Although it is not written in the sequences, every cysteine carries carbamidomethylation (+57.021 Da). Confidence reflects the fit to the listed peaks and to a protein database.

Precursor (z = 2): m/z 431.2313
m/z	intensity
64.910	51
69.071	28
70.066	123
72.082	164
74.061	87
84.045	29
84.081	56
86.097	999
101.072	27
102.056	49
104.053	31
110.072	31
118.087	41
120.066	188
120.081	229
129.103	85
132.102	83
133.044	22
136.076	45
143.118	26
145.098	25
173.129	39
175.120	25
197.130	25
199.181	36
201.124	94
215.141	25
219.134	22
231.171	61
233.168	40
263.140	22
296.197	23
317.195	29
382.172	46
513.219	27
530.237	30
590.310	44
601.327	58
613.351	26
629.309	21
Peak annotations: y1 +T at 120.066 | b5 at 530.237 | b6 +V at 629.309 | y1-H2O at 102.056 | y2-H2O at 215.141 | y6-H2O at 601.327 | b4-NH3 at 382.172 | b5-NH3 at 513.219 | a1 at 101.072 | immonium V at 72.082 | immonium T at 74.061 | immonium Q-NH3 at 84.045 | immonium L/I at 86.097 | immonium M at 104.053
Best candidate: QNVGMVIT - possible, 45%
Precursor neutral mass: 860.448 Da

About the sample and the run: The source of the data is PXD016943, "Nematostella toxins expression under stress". The sample was sourced from Nematostella vectensis. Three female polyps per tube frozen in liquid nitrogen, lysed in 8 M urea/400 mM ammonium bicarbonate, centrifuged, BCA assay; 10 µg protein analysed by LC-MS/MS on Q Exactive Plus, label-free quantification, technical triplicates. Recorded for this sample: material: whole polyps (3 females pooled); strain: North Carolina population; treatment: control (20 °C, normal conditions). Peptides were generated by digestion with trypsin. Peptides were fragmented with HCD.